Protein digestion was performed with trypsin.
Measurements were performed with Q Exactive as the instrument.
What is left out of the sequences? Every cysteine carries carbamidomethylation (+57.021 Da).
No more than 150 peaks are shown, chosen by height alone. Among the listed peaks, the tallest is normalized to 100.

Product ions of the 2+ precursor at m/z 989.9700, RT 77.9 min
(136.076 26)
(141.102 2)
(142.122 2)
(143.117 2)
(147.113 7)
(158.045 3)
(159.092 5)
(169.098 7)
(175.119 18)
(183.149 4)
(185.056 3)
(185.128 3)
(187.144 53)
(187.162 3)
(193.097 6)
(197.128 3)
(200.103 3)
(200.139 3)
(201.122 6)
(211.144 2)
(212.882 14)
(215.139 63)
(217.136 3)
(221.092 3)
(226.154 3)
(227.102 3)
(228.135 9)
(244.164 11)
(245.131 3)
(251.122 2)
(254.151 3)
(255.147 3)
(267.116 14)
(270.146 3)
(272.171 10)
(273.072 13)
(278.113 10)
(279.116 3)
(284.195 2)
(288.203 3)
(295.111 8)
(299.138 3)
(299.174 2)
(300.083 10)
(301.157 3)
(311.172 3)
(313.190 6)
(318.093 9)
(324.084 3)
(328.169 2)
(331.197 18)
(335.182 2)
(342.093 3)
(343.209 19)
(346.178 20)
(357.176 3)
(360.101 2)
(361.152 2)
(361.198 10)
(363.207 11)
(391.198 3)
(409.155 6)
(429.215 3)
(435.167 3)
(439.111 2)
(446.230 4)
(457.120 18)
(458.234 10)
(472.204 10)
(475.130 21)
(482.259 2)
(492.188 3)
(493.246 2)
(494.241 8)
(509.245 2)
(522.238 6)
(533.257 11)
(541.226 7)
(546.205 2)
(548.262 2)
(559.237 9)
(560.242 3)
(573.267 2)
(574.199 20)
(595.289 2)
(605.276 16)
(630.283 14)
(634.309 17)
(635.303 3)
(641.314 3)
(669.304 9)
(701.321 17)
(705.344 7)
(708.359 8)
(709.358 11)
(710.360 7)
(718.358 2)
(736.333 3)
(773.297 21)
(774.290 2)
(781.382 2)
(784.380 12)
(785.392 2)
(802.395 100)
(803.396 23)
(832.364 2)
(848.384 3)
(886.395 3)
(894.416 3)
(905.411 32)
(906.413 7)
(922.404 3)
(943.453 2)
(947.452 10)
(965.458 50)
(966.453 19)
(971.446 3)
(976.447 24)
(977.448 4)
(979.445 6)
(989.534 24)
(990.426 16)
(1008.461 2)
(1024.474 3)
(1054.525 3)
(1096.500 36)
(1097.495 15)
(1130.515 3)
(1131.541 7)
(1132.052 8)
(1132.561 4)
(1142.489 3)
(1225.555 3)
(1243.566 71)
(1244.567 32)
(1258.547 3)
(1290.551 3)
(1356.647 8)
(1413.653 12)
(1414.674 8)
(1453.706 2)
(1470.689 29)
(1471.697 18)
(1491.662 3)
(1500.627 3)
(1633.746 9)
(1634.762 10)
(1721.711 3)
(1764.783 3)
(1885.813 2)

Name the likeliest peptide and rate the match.
1) TIMYGGIFMYPATSDSPK - high, 99%

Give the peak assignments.
| m/z | ion |
|---|---|
| 136.076 | immonium Y |
| 141.102 | internal PA-CO |
| 147.113 | y1 |
| 169.098 | internal PA |
| 187.144 | a2 |
| 193.097 | internal YG-CO |
| 197.128 | b2-H2O |
| 215.139 | b2 |
| 217.136 | internal IM-CO |
| 221.092 | internal YG |
| 226.154 | y2-H2O |
| 228.135 | internal GGI |
| 244.164 | y2 |
| 245.131 | internal IM |
| 251.122 | internal FM-CO |
| 267.116 | internal MY-CO |
| 270.146 | internal PAT |
| 278.113 | internal YGG |
| 279.116 | internal FM |
| 295.111 | internal MY |
| 313.190 | y3-H2O |
| 328.169 | b3-H2O |
| 331.197 | y3 |
| 346.178 | b3 |
| 357.176 | internal PATS |
| 391.198 | internal YGGI |
| 409.155 | internal MYGG |
| 446.230 | y4 |
| 472.204 | internal PATSD |
| 509.245 | b4 |
| 533.257 | y5 |
| 548.262 | b5-H2O |
| 559.237 | internal PATSDS |
| 560.242 | internal PATSDS M+1 |
| 605.276 | b6-H2O |
| 634.309 | y6 |
| 705.344 | y7 |
| 718.358 | b7-H2O |
| 784.380 | y8-H2O |
| 802.395 | y8 |
| 803.396 | y8 M+1 |
| 947.452 | y9-H2O |
| 965.458 | y9 |
| 966.453 | y9 M+1 |
| 1096.500 | y10 |
| 1097.495 | y10 M+1 |
| 1225.555 | y11-H2O |
| 1243.566 | y11 |
| 1244.567 | y11 M+1 |
| 1356.647 | y12 |
| 1413.653 | y13 |
| 1470.689 | y14 |
| 1471.697 | y14 M+1 |
| 1633.746 | y15 |
| 1634.762 | y15 M+1 |
| 1764.783 | y16 |

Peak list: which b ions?
b2, b3 and b4.

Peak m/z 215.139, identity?
mz=215.139; ion=b2; description=the first 2 residues (TI), charge 1+

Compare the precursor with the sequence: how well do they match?
A theoretical m/z of 989.9681 puts the error at +1.9 ppm.